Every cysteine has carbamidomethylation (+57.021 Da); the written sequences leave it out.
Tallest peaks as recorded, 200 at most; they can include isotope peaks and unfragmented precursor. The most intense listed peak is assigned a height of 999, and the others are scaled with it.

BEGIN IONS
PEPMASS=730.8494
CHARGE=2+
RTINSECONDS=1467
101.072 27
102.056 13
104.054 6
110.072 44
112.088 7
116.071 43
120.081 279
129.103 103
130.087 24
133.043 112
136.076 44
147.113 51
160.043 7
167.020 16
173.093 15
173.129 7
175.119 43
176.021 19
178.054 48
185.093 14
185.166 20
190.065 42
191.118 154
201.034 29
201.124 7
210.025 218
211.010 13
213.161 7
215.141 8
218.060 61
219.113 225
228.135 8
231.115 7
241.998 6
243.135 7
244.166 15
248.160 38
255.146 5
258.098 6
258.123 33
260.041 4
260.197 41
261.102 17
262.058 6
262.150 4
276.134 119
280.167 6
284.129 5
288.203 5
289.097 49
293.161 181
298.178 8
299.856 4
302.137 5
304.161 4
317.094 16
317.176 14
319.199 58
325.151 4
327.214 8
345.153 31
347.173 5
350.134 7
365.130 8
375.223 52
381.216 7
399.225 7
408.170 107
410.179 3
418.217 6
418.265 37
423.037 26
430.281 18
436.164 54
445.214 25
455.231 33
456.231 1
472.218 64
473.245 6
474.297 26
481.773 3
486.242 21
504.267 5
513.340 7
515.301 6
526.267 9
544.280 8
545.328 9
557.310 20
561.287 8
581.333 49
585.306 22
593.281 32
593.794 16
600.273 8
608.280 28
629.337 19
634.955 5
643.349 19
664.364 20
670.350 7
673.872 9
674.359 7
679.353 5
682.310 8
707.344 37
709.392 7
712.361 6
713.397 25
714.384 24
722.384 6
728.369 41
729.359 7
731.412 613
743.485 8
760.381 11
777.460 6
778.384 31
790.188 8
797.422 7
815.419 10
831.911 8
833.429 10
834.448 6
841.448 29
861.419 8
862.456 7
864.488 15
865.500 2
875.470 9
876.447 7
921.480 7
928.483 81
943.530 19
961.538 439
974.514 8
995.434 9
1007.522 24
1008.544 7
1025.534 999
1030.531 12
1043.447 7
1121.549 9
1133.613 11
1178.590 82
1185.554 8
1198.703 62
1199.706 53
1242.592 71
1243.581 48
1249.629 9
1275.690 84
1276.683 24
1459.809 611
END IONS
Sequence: FAGCPSLM[+15.9949]YVATK (prob. 99%)
PTMs: oxidation on M8 | Elemental formula: C65H101N15O19S2 | Share of listed intensity explained: 53% | Bonds covered: 11 of 12 | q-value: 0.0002 | Protein: Uncharacterized protein (ACA1_145900, L8GDY5) | Position in protein: 370-382 | Protein's organism: Acanthamoeba castellanii | Precursor neutral mass: 1459.684 Da | Residues the ladder does not order: F1-A2
Annotation:
* 147.113 = y1
* 248.160 = y2
* 319.199 = y3
* 418.265 = y4
* 581.333 = y5
* 728.369 = y6
* 841.448 = y7
* 928.483 = y8
* 1025.534 = y9
* 1185.554 = y10
* 593.281 = y10^2
* 1242.592 = y11
* 219.113 = b2
* 276.134 = b3
* 436.164 = b4
* 1043.447 = b9
* 129.103 = y1-H2O
* 130.087 = y1-NH3
* 664.364 = y6-CH4SO
* 864.488 = y8-CH4SO
* 961.538 = y9-CH4SO
* 1007.522 = y9-H2O
* 504.267 = y9-H2O^2
* 561.287 = y10-CH4SO^2
* 1178.590 = y11-CH4SO
* 1249.629 = y12-CH4SO
* 258.123 = b3-H2O
* 191.118 = a2
* 408.170 = a4
* 173.093 = int(AT)
* 173.129 = int(SL-CO)
* 185.093 = int(PS)
* 190.065 = int(GC-CO)
* 201.124 = int(SL)
* 218.060 = int(GC)
* 280.167 = int(PSL-H2O)
* 289.097 = int(AGC)
* 298.178 = int(PSL)
* 445.214 = int(PSLM[+15.9949])
* 608.280 = int(PSLM[+15.9949]Y)
* 707.344 = int(PSLM[+15.9949]YV)
* 104.054 = immonium M
* 120.081 = immonium F
* 133.043 = immonium C(cam)
* 136.076 = immonium Y

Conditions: The sample is from Acanthamoeba castellanii str. Neff. Recorded for this sample: strain: Neff; material: purified mature cyst walls. Protein digestion was performed with trypsin.